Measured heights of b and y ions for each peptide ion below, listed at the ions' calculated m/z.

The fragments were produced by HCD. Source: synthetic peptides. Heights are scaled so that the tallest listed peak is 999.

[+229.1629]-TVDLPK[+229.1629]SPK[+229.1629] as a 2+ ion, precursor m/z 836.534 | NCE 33
331.218 / 170 "b1", 376.276 / 70 "y1", 430.286 / 130 "b2", 473.328 / 330 "y2", 507.839 / 270 "y5++", 545.313 / 999 "b3", 556.858 / 60 "b6++", 560.361 / 160 "y3", 564.381 / 819 "y6++", 600.374 / 90 "b7++",
621.895 / 60 "y7++", 658.397 / 380 "b4", 671.429 / 70 "y8++", 755.450 / 20 "b5", 917.618 / 50 "y4", 1014.671 / 460 "y5", 1112.708 / 70 "b6", 1127.755 / 410 "y6", 1199.740 / 100 "b7", 1242.782 / 100 "y7",
1341.851 / 50 "y8"

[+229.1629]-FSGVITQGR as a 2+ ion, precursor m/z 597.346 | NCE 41
175.119 / 829 "y1", 232.140 / 130 "y2", 360.199 / 110 "y3", 377.239 / 230 "b1", 461.247 / 120 "y4", 464.271 / 90 "b2", 521.292 / 539 "b3", 574.331 / 80 "y5", 620.361 / 999 "b4", 730.421 / 110 "y7",
733.445 / 340 "b5", 817.453 / 370 "y8", 834.492 / 120 "b6"

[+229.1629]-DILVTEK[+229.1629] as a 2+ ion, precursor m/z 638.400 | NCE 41
345.197 / 999 "b1", 376.276 / 440 "y1", 458.281 / 599 "b2", 505.318 / 200 "y2", 571.365 / 789 "b3", 606.366 / 490 "y3", 670.434 / 390 "b4", 705.434 / 320 "y4", 771.481 / 120 "b5", 818.518 / 220 "y5",
900.524 / 110 "b6", 931.603 / 140 "y6"

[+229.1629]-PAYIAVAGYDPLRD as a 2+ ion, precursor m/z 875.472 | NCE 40
290.146 / 40 "y2", 327.223 / 10 "b1", 398.260 / 240 "b2", 500.283 / 999 "y4", 561.323 / 300 "b3", 674.407 / 160 "b4", 745.445 / 200 "b5", 835.394 / 10 "y7", 844.513 / 80 "b6", 906.432 / 20 "y8",
915.550 / 30 "b7", 972.572 / 30 "b8", 1005.500 / 10 "y9", 1076.537 / 30 "y10", 1189.621 / 20 "y11", 1250.662 / 40 "b10", 1352.684 / 10 "y12"

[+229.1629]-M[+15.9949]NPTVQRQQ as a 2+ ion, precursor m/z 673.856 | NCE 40
147.076 / 190 "y1", 275.135 / 90 "y2", 377.206 / 180 "b1", 431.236 / 160 "y3", 491.249 / 210 "b2", 536.792 / 120 "b7++", 559.295 / 250 "y4", 658.363 / 380 "y5", 759.411 / 120 "y6", 788.417 / 80 "b5",
856.464 / 999 "y7", 970.506 / 729 "y8"

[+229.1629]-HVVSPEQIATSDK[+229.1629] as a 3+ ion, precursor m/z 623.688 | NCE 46
184.118 / 10 "b1++", 233.652 / 20 "b2++", 283.187 / 20 "b3++", 326.703 / 90 "b4++", 367.229 / 999 "b1", 375.229 / 60 "b5++", 376.276 / 619 "y1", 439.750 / 30 "b6++", 466.298 / 859 "b2", 491.303 / 210 "y2",
560.322 / 20 "b8++", 565.366 / 609 "b3", 578.335 / 220 "y3", 652.398 / 529 "b4", 679.382 / 250 "y4", 750.419 / 180 "y5", 863.504 / 30 "y6", 878.493 / 190 "b6", 1006.552 / 60 "b7"

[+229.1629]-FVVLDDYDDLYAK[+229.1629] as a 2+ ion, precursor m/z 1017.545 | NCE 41
376.276 / 599 "y1", 377.239 / 579 "b1", 447.313 / 420 "y2", 476.307 / 999 "b2", 575.375 / 599 "b3", 610.376 / 250 "y3", 688.460 / 100 "b4", 723.460 / 260 "y4", 803.486 / 220 "b5", 838.487 / 110 "y5",
918.513 / 260 "b6", 953.514 / 50 "y6", 1116.578 / 80 "y7", 1196.604 / 50 "b8", 1311.631 / 120 "b9"

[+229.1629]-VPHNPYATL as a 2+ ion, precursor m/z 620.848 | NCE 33
233.150 / 50 "y2", 329.239 / 200 "b1", 339.200 / 999 "b4++", 387.727 / 380 "b5++", 426.291 / 30 "b2", 469.258 / 330 "b6++", 504.777 / 220 "b7++", 555.301 / 30 "b8++", 563.350 / 200 "b3", 564.303 / 80 "y5",
677.393 / 330 "b4", 937.509 / 10 "b6", 1008.546 / 10 "b7"

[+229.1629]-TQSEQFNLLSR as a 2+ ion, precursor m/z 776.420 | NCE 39
175.119 / 889 "y1", 262.151 / 250 "y2", 331.218 / 629 "b1", 375.235 / 160 "y3", 459.276 / 420 "b2", 488.319 / 190 "y4", 546.308 / 260 "b3", 602.362 / 170 "y5", 675.351 / 669 "b4", 749.430 / 180 "y6",
803.410 / 999 "b5", 877.489 / 360 "y7", 950.478 / 380 "b6", 1006.532 / 180 "y8", 1064.521 / 719 "b7", 1093.564 / 370 "y9", 1177.605 / 290 "b8", 1221.622 / 350 "y10", 1290.689 / 70 "b9"

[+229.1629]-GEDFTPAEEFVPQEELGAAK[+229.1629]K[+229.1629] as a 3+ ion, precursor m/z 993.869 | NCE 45
287.192 / 50 "b1", 376.276 / 140 "y1", 416.234 / 140 "b2", 466.818 / 20 "y5++", 523.360 / 20 "y6++", 531.261 / 999 "b3", 587.882 / 10 "y7++", 678.330 / 440 "b4", 733.534 / 90 "y2", 764.959 / 20 "y10++",
779.377 / 729 "b5", 804.571 / 70 "y3", 875.608 / 40 "y4", 876.430 / 30 "b6", 932.629 / 100 "y5", 947.467 / 140 "b7", 1045.713 / 40 "y6", 1076.510 / 160 "b8", 1174.756 / 20 "y7", 1205.552 / 140 "b9",
1303.799 / 20 "y8", 1352.621 / 20 "b10", 1528.910 / 30 "y10"

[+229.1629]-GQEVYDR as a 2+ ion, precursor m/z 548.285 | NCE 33
175.119 / 999 "y1", 287.192 / 30 "b1", 290.146 / 30 "y2", 415.250 / 50 "b2", 453.209 / 30 "y3", 544.293 / 310 "b3", 552.278 / 170 "y4", 643.361 / 340 "b4", 806.425 / 130 "b5", 921.452 / 739 "b6"